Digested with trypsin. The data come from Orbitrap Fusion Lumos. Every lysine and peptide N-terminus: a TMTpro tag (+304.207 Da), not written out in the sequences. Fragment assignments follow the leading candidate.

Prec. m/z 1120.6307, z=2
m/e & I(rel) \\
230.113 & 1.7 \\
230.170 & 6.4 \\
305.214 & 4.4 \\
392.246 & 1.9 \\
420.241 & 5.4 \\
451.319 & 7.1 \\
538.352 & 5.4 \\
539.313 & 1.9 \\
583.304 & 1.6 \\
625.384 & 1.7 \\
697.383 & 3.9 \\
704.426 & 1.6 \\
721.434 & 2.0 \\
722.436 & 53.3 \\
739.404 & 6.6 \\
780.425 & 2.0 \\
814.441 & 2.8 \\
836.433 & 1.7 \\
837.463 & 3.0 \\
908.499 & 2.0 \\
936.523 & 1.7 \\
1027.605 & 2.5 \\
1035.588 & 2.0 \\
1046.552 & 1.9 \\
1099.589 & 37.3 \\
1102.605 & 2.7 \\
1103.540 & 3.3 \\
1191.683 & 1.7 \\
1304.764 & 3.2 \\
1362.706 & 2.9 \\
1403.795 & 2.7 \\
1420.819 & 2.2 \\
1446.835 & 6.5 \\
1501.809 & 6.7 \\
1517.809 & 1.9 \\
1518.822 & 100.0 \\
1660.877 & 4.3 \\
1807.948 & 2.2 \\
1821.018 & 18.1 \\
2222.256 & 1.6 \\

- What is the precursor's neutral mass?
  The value is 2239.247 Da, the product of (m/z − 1.00728) and 2.

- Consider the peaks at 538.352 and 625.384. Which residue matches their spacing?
  Here the gap is 87.032, a match for serine (S) with its residue mass of 87.032.

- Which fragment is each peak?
  - 451.319: y1+
- 538.352: y2+
- 625.384: y3+
- 722.436: y4+
- 837.463: y5+
- 908.499: y6+
- 1821.018: y14+
- 420.241: b1+
- 583.304: b2+
- 739.404: b3+
- 1403.795: b10+
- 1518.822: b11+
- 704.426: y4-H2O+
- 1046.552: b6-NH3+
- 1102.605: b7-H2O+
- 392.246: a1+
- 305.214: intact tag

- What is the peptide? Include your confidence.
  * DYRPQVGVIADPSSK: firm

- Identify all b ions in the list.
  b1, b2, b3, b10 and b11.

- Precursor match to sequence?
  Using the theoretical m/z of 1120.6302, one obtains an error of +0.5 ppm.

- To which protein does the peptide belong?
  Collagen alpha-1(XII) chain (Col12a1, Q60847), residues 2605 to 2619.